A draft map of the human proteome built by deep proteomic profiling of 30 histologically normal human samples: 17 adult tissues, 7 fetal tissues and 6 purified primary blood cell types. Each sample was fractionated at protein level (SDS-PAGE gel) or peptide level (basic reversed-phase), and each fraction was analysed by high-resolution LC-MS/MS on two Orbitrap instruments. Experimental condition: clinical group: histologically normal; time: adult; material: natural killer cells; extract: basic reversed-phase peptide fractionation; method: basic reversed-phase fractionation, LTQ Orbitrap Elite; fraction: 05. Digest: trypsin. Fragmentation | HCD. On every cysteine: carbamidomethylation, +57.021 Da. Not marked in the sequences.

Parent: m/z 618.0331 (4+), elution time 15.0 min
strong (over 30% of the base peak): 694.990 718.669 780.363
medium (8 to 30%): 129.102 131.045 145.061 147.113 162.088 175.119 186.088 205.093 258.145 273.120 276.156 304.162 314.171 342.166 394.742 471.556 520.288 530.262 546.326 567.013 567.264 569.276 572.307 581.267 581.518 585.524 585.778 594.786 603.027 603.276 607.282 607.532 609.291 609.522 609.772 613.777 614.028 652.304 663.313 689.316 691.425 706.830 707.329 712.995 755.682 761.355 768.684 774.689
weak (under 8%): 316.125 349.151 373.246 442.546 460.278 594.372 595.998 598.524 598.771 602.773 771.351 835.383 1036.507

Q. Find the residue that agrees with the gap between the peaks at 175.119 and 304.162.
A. It works out to 129.043, which fits glutamate (E) (residue mass 129.043).

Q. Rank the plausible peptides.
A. (carb)-SGQAQERQESHEQEVNREER
Posterior probability: 99%

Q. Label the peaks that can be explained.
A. b1 131.045; y1 175.119; int(GQ) 186.088; y2 304.162; b3 316.125; y10(3+) 442.546; y11(3+) 471.556; y8(2+) 530.262; y19(4+) 585.524; y9-H2O(2+) 585.778; y9(2+) 594.786; y14(3+) 609.291; p-NH3(4+) 613.777; p-NH3(4+) isotope 614.028; y15(3+) 652.304; y10(2+) 663.313; y16(3+) 694.990; y11(2+) 706.830; y11(2+) isotope 707.329; y17(3+) 718.669; y18(3+) 761.355; y12(2+) 771.351; y19(3+) 780.363; y13(2+) 835.383